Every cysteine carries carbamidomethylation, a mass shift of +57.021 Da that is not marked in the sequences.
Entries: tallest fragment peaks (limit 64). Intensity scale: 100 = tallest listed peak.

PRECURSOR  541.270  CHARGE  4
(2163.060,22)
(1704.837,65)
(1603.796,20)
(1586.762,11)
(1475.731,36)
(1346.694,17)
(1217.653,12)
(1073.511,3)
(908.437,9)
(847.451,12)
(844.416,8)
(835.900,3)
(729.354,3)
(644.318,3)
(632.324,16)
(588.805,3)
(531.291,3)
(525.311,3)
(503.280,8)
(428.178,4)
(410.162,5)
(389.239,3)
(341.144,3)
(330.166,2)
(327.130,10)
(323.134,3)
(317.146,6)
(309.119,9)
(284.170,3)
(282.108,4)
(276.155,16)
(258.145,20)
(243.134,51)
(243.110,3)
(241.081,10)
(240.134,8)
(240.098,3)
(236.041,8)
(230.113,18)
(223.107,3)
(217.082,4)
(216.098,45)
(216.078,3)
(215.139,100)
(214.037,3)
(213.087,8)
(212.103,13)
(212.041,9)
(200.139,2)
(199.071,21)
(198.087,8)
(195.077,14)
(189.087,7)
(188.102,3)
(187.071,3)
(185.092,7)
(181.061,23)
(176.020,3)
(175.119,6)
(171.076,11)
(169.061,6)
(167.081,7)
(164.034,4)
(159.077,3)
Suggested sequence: IESQTQEEVRDSKENIEK, 99%
Modifications: none
Chemical formula: C88H148N26O37
Theoretical neutral mass: 2161.0499 Da
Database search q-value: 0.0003
Order not shown by the fragments: I1-E2, V9-D11, S12-K13, E17-K18
Fragment ions:
- y2+, 276.16
- y3+, 389.24
- y4+, 503.28
- y5+, 632.32
- y7+, 847.45
- y10+, 1217.65
- y11+, 1346.69
- y12+, 1475.73
- y13+, 1603.80
- y14+, 1704.84
- b2+, 243.13
- b3+, 330.17
- y2-H2O+, 258.15
- y13-NH3+, 1586.76
- y14-NH3++, 844.42
- y15-NH3++, 908.44
- a2+, 215.14
- internal SQ-CO, 188.10
- internal ES-CO, 189.09
- internal SQ-H2O, 198.09
- internal ES-H2O, 199.07
- internal QT-H2O, 212.10
- internal SQ, 216.10
- internal ES, 217.08
- internal QT, 230.11
- internal SQT, 317.15

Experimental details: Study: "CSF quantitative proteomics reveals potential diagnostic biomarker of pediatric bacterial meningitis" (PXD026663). Sample source (organism): Homo sapiens. Cleaved with trypsin. Acquisition instrument: Q Exactive. Note that fragments of known charge are reported as if singly charged.